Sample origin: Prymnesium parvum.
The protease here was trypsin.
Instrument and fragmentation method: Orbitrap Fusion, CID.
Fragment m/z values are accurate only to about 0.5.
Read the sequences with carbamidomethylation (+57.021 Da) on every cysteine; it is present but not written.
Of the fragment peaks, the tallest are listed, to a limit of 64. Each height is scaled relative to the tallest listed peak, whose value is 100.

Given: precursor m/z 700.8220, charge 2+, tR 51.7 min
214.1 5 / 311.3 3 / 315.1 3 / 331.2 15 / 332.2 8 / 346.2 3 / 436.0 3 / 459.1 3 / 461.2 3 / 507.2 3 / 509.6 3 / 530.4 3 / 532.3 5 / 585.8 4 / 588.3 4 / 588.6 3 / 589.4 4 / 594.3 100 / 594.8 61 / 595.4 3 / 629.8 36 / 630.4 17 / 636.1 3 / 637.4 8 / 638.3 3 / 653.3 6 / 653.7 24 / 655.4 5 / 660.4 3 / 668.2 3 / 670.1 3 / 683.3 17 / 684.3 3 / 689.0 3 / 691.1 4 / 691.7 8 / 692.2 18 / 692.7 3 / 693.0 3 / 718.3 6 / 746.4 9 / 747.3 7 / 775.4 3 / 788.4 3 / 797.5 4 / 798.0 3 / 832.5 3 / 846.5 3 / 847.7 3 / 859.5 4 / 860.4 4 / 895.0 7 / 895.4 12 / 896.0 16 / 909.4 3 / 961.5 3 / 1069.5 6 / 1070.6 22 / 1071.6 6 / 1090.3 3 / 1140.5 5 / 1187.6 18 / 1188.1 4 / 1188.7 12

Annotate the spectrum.
332.2 y4; 461.2 y5; 532.3 y6; 718.3 y7; 832.5 y8; 961.5 y9; 1187.6 y11; 594.3 y11^2; 629.8 y12^2; 214.1 b3; 311.3 b4; 683.3 b7; 1069.5 b10; 1140.5 b11; 315.1 y4-17; 692.2 prec-18^2; 684.3 b7 iso1

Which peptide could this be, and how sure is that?
AAAPEENWAEAGGK [0.99]

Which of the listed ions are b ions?
b3, b4, b7, b10 and b11.

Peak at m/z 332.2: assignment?
The identity of the m/z 332.2 peak is y4: the last 4 residues (AGGK), charge 1+.

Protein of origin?
GYF domain-containing protein (AB1Y20_016682, A0AB34IDI7), residues 768 to 781.

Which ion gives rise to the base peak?
m/z 594.3: y11^2, the last 11 residues (PEENWAEAGGK), charge 2+.